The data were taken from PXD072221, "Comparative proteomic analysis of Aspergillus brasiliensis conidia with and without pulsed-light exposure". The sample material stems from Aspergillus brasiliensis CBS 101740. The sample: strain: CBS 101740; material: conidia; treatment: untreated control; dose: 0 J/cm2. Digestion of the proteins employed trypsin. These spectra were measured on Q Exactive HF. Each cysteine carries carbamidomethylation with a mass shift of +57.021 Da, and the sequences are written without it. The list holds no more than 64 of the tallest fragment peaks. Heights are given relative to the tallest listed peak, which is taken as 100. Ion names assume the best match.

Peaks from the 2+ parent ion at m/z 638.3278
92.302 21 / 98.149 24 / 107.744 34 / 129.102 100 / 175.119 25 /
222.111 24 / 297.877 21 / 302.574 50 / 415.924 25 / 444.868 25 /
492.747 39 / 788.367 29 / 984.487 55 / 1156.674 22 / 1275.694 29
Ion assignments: 175.119 = y1 +R, 788.367 = y6, 984.487 = y8 +PV, 492.747 = y8++
Peptide call: KYPVDYTPHR, probability 90%
Mods: none
Molecular formula: C59H86N16O16
Monoisotopic mass: 1274.6408 Da
Precursor mass error: +0.2 ppm
Matched intensity: 28%
Organism: Aspergillus brasiliensis
Observed mass: 1274.641 Da
Order not fixed by the main ion series: K1-Y2, P3-V4, D5-H9